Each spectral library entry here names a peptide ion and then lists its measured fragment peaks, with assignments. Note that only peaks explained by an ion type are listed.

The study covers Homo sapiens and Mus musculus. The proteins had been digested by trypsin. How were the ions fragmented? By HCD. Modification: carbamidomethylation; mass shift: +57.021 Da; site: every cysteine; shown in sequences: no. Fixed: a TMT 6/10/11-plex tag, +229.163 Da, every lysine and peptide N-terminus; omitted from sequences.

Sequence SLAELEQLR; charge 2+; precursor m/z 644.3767
112.086	4	imm R-NH3
158.091	15	y1-NH3+
175.118	89	y1+
230.169	70	tag ion
240.096	6	int(EQ-H2O)
258.107	8	int(EQ)
271.175	19	y2-NH3+
288.203	10	y2+
289.206	19	a1+
317.201	39	b1+
371.191	5	int(LEQ)
399.235	9	y3-NH3+
402.290	9	a2+
416.260	40	y3+
430.286	25	b2+
473.328	8	a3+
501.322	30	b3+
545.300	17	y4+
602.366	13	a4+
630.365	100	b4+
635.369	26	prec-H2O++
658.390	28	y5+
743.447	50	b5+
787.426	15	y6+
844.492	13	a6+
858.465	27	y7+
872.489	63	b6+
971.549	26	y8+
1000.548	42	b7+
1113.624	14	b8+
Est. probability: 99%